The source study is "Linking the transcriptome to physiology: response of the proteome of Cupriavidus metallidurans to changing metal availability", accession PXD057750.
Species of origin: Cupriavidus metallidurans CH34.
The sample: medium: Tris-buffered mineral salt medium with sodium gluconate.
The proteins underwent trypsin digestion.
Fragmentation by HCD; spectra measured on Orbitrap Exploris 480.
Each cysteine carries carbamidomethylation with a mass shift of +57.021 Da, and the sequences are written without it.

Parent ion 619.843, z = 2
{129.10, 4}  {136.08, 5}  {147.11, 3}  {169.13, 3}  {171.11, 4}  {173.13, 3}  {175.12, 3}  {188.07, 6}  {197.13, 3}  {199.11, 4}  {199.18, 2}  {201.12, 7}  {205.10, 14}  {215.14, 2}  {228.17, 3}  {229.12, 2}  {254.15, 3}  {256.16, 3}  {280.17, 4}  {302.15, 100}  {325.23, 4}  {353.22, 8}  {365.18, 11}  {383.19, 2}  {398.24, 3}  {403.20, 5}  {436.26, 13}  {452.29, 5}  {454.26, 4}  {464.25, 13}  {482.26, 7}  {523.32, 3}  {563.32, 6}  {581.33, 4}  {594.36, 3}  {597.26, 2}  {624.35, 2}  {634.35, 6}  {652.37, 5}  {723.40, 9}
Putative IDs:
1. EPVGVVAAITPW	very high
PTMs: none | Calculated mass: 1237.6707 Da | From protein: Betaine-aldehyde dehydrogenase (betB, Q1LN16) | Species: Cupriavidus metallidurans | Neutral mass: 1237.671 Da | Peptide ends: one end was not made by the enzyme
Identified fragments: 169.13 (internal PV-CO); 171.11 (internal VA); 197.13 (internal PV); 199.11 (a2); 205.10 (y1); 215.14 (internal IT); 254.15 (internal PVG); 256.16 (internal VGV); 302.15 (y2); 353.22 (internal PVGV); 365.18 (b4-H2O); 383.19 (b4); 403.20 (y3); 452.29 (internal PVGVV); 464.25 (b5-H2O); 482.26 (b5); 523.32 (internal PVGVVA); 563.32 (b6-H2O); 581.33 (b6); 634.35 (b7-H2O); 652.37 (b7); 723.40 (b8)